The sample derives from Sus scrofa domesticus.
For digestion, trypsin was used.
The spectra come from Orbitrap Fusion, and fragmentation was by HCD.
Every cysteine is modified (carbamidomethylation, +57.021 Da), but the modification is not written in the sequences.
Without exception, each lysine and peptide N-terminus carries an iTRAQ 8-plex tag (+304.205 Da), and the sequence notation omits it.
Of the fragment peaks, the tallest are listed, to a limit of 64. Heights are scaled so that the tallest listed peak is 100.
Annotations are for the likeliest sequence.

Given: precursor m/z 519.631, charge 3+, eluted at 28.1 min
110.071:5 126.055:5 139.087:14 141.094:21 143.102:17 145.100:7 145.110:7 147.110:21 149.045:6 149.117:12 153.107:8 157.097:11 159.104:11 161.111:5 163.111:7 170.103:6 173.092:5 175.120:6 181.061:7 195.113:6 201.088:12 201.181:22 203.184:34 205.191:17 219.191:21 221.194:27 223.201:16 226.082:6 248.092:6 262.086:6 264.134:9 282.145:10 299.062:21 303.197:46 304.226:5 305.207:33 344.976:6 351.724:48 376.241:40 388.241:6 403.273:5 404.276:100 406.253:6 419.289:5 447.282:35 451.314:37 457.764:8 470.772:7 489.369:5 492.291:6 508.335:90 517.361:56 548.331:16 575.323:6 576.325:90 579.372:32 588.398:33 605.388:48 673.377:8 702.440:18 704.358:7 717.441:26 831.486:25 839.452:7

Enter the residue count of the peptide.
9 amino acid residues.

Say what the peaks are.
y1 (451.314), y2 (508.335), y3 (579.372), b1 (404.276), b2 (517.361), b3 (588.398), b4 (717.441), b5 (831.486), a2 (489.369), tag ion (305.207)

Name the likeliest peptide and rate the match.
VIAENM[Oxidation]AGK
Confidence: 99%
Probable co-eluting peptide: AAEPPSPPGK [z=3] - b2 (447.282), b3 (576.325), y3 (605.388), b4 (673.377), y4 (702.440)